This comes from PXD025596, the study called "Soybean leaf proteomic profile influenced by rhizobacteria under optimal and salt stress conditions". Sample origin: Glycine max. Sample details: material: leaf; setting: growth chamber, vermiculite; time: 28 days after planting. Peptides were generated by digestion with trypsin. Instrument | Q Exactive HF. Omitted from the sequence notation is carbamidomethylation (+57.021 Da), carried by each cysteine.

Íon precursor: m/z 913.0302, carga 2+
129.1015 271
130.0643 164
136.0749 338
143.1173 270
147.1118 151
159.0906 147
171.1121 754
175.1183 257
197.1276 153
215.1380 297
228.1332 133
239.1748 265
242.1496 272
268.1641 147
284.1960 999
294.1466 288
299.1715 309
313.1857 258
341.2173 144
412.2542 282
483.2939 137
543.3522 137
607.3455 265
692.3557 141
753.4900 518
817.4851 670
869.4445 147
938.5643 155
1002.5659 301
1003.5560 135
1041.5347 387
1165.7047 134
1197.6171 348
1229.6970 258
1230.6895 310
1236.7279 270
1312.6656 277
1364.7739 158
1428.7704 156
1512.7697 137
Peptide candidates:
* VAILGAAGGIGQPLSLLM(+15.99)K - very strong, 99%
Mods: oxidation on M18; Elemental formula: C82H145N21O23S; Monoisotopic mass: 1824.0543 Da; Mass error: -4.6 ppm; Taxon: Glycine max; Observed mass: 1824.046 Da; Order taken from the database: V1-A2, G5-A7, G8-I10, G11-Q12, P13-L14, S15-L17
Labelled peaks:
ion	m/z
y1 +K	147.1118
y2 +M(+15.99)	294.1466
y5 +SLL	607.3455
y7 +PL	817.4851
y9 +GQ	1002.5659
y12 +GGI	1229.6970
y15 +GAA	1428.7704
b2 +VA	171.1121
b3 +I	284.1960
y1-H2O	129.1015
y9-CH4SO	938.5643
y13-CH4SO	1236.7279
a2	143.1173
int. GGI	228.1332
int. LGA	242.1496
int. IGQ	299.1715
int. LGAA	313.1857